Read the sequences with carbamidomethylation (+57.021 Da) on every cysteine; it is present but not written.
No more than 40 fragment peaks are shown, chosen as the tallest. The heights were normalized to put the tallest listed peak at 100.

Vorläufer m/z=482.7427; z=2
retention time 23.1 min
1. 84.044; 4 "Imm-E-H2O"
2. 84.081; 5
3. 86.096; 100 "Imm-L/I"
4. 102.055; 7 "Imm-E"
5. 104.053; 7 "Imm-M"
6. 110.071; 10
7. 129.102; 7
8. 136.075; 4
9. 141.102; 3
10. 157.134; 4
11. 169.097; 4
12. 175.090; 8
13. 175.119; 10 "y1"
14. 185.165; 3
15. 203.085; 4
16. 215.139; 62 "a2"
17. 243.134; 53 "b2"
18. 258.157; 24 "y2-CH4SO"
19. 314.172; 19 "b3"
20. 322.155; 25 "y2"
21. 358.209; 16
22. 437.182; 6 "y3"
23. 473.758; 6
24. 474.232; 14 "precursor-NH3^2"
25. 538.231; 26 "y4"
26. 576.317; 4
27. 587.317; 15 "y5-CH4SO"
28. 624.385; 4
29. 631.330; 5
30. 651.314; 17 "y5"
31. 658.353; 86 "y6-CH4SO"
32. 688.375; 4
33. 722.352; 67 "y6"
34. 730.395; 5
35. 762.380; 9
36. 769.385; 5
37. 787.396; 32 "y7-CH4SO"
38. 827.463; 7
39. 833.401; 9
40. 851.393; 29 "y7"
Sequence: IEALTDM(+15.99)R
Confidence: 99%
Mods: oxidation on M7
Formula: C39H69N11O15S
Backbone bonds with an ion: 7 of 7
Protein: Exonuclease 1 (TGME49_212250, S8G5D9)
Position in protein: 21-28
Species: Toxoplasma gondii
Stretches of unproven order: none

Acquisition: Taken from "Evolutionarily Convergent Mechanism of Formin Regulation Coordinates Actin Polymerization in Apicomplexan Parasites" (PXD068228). The sample originates from Toxoplasma gondii ME49. Sample conditions: strain: ME49; extract: in-gel tryptic digest. Enzyme: trypsin. The measurements were made on Orbitrap Eclipse.